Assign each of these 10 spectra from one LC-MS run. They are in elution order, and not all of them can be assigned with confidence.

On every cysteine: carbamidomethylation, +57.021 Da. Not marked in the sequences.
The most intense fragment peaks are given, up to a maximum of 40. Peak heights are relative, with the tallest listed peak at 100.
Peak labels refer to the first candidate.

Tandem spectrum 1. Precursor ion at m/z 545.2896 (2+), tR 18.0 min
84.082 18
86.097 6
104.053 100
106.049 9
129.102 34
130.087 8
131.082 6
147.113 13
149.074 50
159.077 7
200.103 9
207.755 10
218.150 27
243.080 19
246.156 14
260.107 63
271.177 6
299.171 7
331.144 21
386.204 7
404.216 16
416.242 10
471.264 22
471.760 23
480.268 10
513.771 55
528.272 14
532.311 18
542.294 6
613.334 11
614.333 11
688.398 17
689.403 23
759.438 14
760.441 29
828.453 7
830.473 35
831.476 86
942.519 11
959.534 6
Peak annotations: 104.053 = imm. M; 260.107 = b2; 830.473 = y8; 331.144 = b3; 243.080 = b2-NH3; 688.398 = y6; 759.438 = y7; 86.097 = imm. L/I
Leading candidate: QMAALEALSR (fairly confident)
Theoretical neutral mass: 1088.5648 Da
Precursor mass error: -0.2 ppm
Order taken from the database: Q1-M2, L5-R10

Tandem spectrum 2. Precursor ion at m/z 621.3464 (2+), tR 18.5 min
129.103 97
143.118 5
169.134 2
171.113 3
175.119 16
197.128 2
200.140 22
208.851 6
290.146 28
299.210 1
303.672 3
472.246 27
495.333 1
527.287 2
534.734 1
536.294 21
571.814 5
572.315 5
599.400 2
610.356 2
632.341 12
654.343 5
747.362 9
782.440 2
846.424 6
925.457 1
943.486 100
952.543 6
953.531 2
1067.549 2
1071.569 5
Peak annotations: 943.486 = y8; 290.146 = y2; 472.246 = y8^2+; 200.140 = internal AK; 536.294 = y9^2+; 175.119 = y1; 632.341 = y5; 747.362 = y6; 952.543 = b9; 846.424 = y7; 1071.569 = y9; 572.315 = y10^2+ isotope; 654.343 = internal PVDKVD; 571.814 = y10^2+; 143.118 = a2; 171.113 = b2; 169.134 = internal PV-CO; 527.287 = y9-H2O^2+; 610.356 = b6; 197.128 = internal PV; 299.210 = b3; 495.333 = b5
Leading candidate: VAKPVDKVDDR (confident)
Theoretical neutral mass: 1240.6776 Da
Precursor mass error: +0.6 ppm
Order taken from the database: K7-D9

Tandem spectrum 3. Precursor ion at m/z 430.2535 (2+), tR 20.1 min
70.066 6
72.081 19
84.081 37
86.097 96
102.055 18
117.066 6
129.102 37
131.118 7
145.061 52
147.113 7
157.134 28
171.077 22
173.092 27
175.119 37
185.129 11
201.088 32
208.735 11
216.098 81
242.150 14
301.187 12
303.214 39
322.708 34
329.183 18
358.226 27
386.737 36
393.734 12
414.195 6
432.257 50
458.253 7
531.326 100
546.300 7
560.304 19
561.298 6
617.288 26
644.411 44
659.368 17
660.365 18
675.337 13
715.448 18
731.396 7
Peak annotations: 531.326 = y4; 86.097 = imm. L/I; 216.098 = b3; 145.061 = b2; 432.257 = y3; 644.411 = y5; 303.214 = y2; 84.081 = imm. K-NH3; 175.119 = y1; 386.737 = y7^2+; 322.708 = y5^2+; 157.134 = internal AL-CO; 358.226 = y6^2+; 72.081 = imm. V; 715.448 = y6; 102.055 = imm. E; 329.183 = b4; 242.150 = internal GAL; 301.187 = a4; 185.129 = internal AL; 117.066 = a2
Leading candidate: SGALVEKR (confident)
Theoretical neutral mass: 858.4923 Da
Precursor mass error: +0.2 ppm
Order taken from the database: none

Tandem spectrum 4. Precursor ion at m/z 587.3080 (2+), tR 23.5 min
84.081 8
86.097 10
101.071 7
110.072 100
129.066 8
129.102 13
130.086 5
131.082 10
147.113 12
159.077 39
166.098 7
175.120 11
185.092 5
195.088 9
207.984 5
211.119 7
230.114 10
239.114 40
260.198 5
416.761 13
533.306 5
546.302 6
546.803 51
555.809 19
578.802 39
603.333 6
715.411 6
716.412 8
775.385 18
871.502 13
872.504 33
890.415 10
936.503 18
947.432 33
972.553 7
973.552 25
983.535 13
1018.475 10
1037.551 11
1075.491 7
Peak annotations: 110.072 = imm. H; 239.114 = b2; 578.802 = precursor-NH3^2+; 871.502 = y9-CH4SO; 175.120 = y1; 86.097 = imm. L/I; 211.119 = a2; 972.553 = y10-CH4SO; 715.411 = y7-CH4SO; 533.306 = y5
Leading candidate: HTGVVM[+15.9949]ASLSR (fairly confident)
Theoretical neutral mass: 1172.5972 Da
Precursor mass error: +3.6 ppm
Order taken from the database: H1-T2, G3-M6, A7-S10

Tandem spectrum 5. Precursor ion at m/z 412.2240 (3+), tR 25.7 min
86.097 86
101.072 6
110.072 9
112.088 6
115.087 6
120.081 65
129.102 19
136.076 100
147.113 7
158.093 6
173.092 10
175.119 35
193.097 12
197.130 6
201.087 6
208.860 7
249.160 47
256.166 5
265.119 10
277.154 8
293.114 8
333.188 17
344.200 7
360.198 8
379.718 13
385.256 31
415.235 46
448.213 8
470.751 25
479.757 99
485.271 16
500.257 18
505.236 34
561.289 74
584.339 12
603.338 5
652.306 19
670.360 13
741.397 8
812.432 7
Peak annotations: 136.076 = imm. Y; 479.757 = y9^2+; 86.097 = imm. L/I; 561.289 = y10^2+; 249.160 = a2; 415.235 = y8^2+; 175.119 = y1; 470.751 = y9-H2O^2+; 500.257 = y4-NH3; 379.718 = y7^2+; 670.360 = y6-NH3; 265.119 = internal YE-CO; 173.092 = internal EA-CO; 277.154 = b2; 293.114 = internal YE; 741.397 = y7-NH3; 344.200 = y6^2+; 812.432 = y8-NH3; 112.088 = imm. R-NH3; 201.087 = internal EA; 158.093 = y1-NH3
Leading candidate: LYEAAGIGRER (confident)
Theoretical neutral mass: 1233.6466 Da
Precursor mass error: +2.9 ppm
Order taken from the database: G6-E10
Likely also present: AAKDVVFGDSAR, charge 3, m/z 412.55; its peaks: 333.188 = y3; 448.213 = y4; 485.271 = b5; 505.236 = y5; 584.339 = b6; 652.306 = y6

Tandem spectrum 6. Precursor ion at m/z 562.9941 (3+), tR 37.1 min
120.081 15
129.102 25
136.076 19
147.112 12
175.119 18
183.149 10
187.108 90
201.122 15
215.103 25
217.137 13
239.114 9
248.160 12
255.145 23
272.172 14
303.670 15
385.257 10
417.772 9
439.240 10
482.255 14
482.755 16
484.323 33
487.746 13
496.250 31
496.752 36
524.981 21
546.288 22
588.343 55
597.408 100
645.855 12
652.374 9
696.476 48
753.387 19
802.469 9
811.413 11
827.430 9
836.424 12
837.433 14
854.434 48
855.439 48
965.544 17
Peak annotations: 597.408 = y5; 855.439 = b8 isotope; 696.476 = y6; 854.434 = b8; 496.752 = b9^2+ isotope; 484.323 = y4; 496.250 = b9^2+; 255.145 = y2-NH3; 753.387 = b7; 175.119 = y1; 201.122 = a2; 303.670 = b6-H2O^2+; 272.172 = y2; 836.424 = b8-H2O; 385.257 = y3; 239.114 = internal TH
Leading candidate: DIRPAAETHVLVIPR (confident)
Theoretical neutral mass: 1685.9577 Da
Precursor mass error: +1.6 ppm
Order taken from the database: D1-E7

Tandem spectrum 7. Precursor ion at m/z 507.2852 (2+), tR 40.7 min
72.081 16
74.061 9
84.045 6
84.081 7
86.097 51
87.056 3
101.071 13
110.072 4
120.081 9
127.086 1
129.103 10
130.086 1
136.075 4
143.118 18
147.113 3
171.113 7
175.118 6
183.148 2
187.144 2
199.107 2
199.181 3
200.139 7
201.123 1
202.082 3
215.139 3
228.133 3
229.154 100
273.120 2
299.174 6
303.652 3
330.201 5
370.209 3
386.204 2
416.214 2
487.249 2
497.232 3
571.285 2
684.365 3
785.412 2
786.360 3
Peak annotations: 229.154 = y2; 86.097 = imm. L/I; 143.118 = a2; 101.071 = imm. Q; 74.061 = imm. T; 171.113 = b2; 200.139 = internal NI-CO; 84.045 = imm. Q-NH3; 299.174 = b3; 330.201 = y3; 87.056 = imm. N; 228.133 = internal NI; 202.082 = internal SN; 684.365 = b7; 370.209 = b4; 215.139 = internal IT; 199.107 = internal TP; 386.204 = internal ASNI; 187.144 = internal IT-CO; 571.285 = b6; 785.412 = b8; 273.120 = internal ASN; 416.214 = internal SNIT
Leading candidate: GLQASNITPL (confident)
Theoretical neutral mass: 1012.5553 Da
Precursor mass error: +0.5 ppm
Order taken from the database: G1-L2, S5-N6, P9-L10

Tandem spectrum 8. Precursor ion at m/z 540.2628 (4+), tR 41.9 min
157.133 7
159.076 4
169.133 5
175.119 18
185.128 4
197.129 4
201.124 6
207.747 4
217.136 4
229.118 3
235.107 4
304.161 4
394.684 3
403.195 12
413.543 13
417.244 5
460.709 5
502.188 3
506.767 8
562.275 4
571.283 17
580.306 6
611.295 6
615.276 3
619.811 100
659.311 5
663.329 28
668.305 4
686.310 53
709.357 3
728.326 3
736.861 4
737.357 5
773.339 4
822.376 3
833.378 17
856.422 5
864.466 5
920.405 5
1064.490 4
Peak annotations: 619.811 = y9^2+; 686.310 = b6; 663.329 = y10^2+; 175.119 = y1; 571.283 = b5; 833.378 = b7; 413.543 = y9^3+; 506.767 = y7^2+; 157.133 = a2; 580.306 = y4; 611.295 = y9-NH3^2+; 856.422 = y6; 460.709 = b8^2+; 417.244 = y3; 920.405 = b8; 737.357 = y11^2+ isotope; 659.311 = internal PERFE; 736.861 = y11^2+; 562.275 = y8-H2O^2+; 185.128 = b2; 304.161 = y2; 668.305 = b6-H2O; 235.107 = internal FS; 822.376 = internal PERFEY; 502.188 = internal RDDD; 709.357 = y5
Leading candidate: ALRDDDFSPERFEYIER (confident)
Theoretical neutral mass: 2157.0127 Da
Precursor mass error: +4.3 ppm
Order taken from the database: A1-L2, R3-D5, P9-E10

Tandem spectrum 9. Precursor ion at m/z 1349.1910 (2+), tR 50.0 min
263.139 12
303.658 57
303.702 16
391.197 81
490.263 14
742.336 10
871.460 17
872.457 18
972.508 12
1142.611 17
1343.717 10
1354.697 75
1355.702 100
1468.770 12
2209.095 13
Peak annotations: 1355.702 = y13 isotope; 391.197 = b3; 1354.697 = y13; 490.263 = b4; 263.139 = b2
Leading candidate: YVQVPTDEQGLLPEGLTPDLTQGAR (tentative)

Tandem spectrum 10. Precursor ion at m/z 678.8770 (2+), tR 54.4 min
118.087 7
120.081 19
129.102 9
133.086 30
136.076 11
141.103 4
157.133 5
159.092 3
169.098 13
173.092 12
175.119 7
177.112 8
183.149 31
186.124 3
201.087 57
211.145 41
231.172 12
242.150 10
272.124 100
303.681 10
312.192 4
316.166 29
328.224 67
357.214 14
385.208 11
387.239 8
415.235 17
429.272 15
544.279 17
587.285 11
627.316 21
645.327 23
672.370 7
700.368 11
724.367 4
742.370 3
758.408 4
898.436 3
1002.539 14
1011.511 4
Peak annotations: 272.124 = b3; 328.224 = y3; 201.087 = b2; 211.145 = internal LP; 183.149 = internal LP-CO; 316.166 = internal PAF; 645.327 = internal PAFVET; 120.081 = imm. F; 544.279 = internal PAFVE; 415.235 = internal PAFV; 429.272 = y4; 357.214 = a4; 169.098 = internal PA; 173.092 = a2; 231.172 = y2; 700.368 = b7; 385.208 = b4; 672.370 = a7; 118.087 = y1; 1011.511 = b10-H2O; 312.192 = internal TPL; 141.103 = internal PA-CO
Leading candidate: AEALPAFVETPLV (confident)
Theoretical neutral mass: 1355.7337 Da
Precursor mass error: +4.3 ppm
Order taken from the database: A1-E2, P5-F7, V8-E9

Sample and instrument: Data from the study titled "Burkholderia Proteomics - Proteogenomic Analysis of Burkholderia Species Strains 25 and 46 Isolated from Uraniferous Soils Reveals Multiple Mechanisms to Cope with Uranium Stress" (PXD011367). This one is from Burkholderia sp. H5.7(2011). The sample: strain: SRS-46; genome: SAMN08567954; material: cells; treatment: uranyl nitrate; dose: 1000 µM uranium; time: 1 day; medium: 4 M medium with 0.04% yeast extract. The digesting enzyme was trypsin. Which instrument? Q Exactive.